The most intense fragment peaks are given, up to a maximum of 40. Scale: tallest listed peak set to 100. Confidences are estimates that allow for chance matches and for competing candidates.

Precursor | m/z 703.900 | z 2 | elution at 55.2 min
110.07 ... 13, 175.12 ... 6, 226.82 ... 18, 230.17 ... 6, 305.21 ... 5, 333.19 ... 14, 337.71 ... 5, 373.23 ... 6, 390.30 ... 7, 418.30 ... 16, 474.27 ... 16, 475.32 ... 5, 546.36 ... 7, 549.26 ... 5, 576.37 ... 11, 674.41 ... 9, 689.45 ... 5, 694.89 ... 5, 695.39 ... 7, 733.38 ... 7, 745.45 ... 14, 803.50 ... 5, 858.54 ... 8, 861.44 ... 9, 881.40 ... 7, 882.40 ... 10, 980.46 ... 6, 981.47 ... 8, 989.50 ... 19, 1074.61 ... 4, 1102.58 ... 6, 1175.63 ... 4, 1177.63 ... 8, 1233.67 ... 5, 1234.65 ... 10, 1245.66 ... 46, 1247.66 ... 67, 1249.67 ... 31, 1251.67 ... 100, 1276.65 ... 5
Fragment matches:
989.50 y9
418.30 b1
333.19 y3
745.45 b4
861.44 y8
674.41 b3
858.54 b5
695.39 p-NH3 2+
733.38 y7
390.30 a1
546.36 b2
175.12 y1
305.21 tag ion
694.89 p-H2O 2+
549.26 y5
1074.61 b7
First choice: (tmtpro)-LQQALSETGR (very high, 99%)
Modifications: a TMTpro tag on the N-terminus
Formula: C53[13C]7H104N16[15N]2O20
Theoretical neutral mass: 1405.7850 Da
Measured neutral mass: 1405.785 Da
Further peaks fit a co-eluting peptide: (tmtpro)-GITINTSHVEYDTPTR (3+, m/z 703.37): y4 474.27, b2 475.32, b3 576.37, b4 689.45, b5 803.50, y7 881.40, y8 980.46

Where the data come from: The peptides result from digestion with trypsin. Recorded on Orbitrap Fusion Lumos.